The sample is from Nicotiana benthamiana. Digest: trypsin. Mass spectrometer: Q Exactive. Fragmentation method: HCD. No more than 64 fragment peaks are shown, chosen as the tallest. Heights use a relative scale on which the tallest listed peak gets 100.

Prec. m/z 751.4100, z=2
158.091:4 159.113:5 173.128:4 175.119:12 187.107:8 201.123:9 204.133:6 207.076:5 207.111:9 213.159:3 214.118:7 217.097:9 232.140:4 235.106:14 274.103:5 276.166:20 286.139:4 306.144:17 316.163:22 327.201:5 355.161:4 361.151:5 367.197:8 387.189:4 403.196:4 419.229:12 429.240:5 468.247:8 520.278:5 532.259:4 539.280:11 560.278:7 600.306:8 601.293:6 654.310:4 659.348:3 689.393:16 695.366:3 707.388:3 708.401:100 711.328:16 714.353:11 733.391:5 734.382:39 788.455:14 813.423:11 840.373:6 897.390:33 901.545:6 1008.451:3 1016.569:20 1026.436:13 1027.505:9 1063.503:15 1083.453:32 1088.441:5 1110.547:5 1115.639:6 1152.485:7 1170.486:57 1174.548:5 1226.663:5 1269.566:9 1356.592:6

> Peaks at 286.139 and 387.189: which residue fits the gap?
They sit 101.050 apart, and that matches threonine (T) (residue mass 101.048).

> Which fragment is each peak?
1016.569 (y9) | 276.166 (y2) | 689.393 (y6) | 788.455 (y7) | 175.119 (y1) | 813.423 (b8) | 468.247 (b5-H2O) | 901.545 (y8) | 1115.639 (y10) | 1226.663 (b12) | 274.103 (internal-GDT) | 286.139 (b3) | 158.091 (y1-NH3) | 387.189 (b4)

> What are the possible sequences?
IGDTVDIVGLKDTR
How sure: strong, 90%
Probably co-isolated: FSVSGEGEGDATYGK, 2+, precursor 752.33. Ions: 204.133 (y2) | 235.106 (b2) | 367.197 (y3) | 539.280 (y5) | 654.310 (y6) | 711.328 (y7) | 840.373 (y8) | 897.390 (y9) | 1026.436 (y10) | 1083.453 (y11) | 1170.486 (y12) | 1356.592 (y14)